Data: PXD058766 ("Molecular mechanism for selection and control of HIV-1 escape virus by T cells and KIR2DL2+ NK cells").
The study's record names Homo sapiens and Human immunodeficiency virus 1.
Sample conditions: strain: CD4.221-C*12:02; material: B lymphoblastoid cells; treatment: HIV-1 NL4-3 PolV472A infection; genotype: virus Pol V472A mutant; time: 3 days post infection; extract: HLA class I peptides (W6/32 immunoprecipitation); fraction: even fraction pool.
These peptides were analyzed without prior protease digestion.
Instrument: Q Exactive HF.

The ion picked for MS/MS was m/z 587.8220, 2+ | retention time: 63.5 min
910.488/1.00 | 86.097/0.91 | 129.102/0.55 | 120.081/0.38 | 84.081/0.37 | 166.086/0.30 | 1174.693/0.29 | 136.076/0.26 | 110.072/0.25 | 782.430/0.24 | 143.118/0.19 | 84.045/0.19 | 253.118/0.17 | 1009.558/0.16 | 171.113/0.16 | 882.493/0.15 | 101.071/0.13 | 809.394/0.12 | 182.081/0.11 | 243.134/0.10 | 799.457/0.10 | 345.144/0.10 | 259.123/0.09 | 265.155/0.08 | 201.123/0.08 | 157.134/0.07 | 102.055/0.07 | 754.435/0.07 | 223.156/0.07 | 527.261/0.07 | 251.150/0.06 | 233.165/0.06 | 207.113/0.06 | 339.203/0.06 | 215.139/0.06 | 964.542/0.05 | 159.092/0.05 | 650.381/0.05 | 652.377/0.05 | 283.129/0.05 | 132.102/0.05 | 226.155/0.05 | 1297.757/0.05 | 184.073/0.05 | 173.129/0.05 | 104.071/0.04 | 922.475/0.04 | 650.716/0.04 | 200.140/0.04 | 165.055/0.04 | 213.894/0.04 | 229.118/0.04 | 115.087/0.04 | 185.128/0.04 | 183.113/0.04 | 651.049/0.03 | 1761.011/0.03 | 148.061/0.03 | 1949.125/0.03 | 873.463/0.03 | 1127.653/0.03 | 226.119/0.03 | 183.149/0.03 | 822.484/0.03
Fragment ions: 166.09 = y1 +F, 265.16 = y2 +V, 251.15 = b2 +HI, 782.43 = b6, 910.49 = b7 +Q, 1009.56 = b8 +V, 223.16 = a2, 754.44 = a6, 882.49 = a7, 84.05 = immonium Q-17, 86.10 = immonium L/I, 101.07 = immonium Q, 110.07 = immonium H, 120.08 = immonium F
Possible identities: {"HIRDFLQVF": 0.95}
Chemical formula: C56H83N15O13; Intensity explained: 48%; Backbone bonds with an ion: 4 of 8; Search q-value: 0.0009; Residues the ladder does not order: H1-I2, R3-L6